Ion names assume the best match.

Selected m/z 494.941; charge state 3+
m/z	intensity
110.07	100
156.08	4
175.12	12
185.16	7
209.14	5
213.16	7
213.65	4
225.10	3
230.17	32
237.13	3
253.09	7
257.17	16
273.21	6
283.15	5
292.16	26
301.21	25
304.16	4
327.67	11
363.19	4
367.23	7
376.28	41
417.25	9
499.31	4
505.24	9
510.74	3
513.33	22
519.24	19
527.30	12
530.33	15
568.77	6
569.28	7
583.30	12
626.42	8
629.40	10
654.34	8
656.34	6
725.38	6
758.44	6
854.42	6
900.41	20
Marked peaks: 110.07 imm. H; 230.17 whole tag; 292.16 b3^2+; 530.33 y4; 175.12 y1; 583.30 b3; 327.67 b4^2+; 629.40 y5; 417.25 y3; 654.34 b4; 185.16 VL-CO internal; 367.23 b1; 213.16 VL internal; 758.44 y6; 854.42 b6; 725.38 b5; 283.15 b3-H2O^2+; 304.16 y2; 363.19 b5^2+
Rank 1: (tmt)-HTDAAEVLLER
Posterior probability: 0.99
PTMs: a TMT 6/10/11-plex tag on the N-terminus
Formula: C61[13C]4H108N17[15N]O21
Calculated mass: 1481.8041 Da
Matched intensity: 56%
Bonds covered: 9 of 10
Species: Equus caballus
Order not fixed by the main ion series: T2-D3

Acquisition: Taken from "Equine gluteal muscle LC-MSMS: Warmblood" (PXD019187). The specimen is from Equus caballus. Recorded for this sample: strain: Warmblood; material: gluteus medius muscle; mixed groups: myofibrillar myopathy and control horses in one TMT10 set; extract: RIPA buffer protein extract, tryptic peptides. The sample was digested using trypsin. Recorded on Q Exactive HF.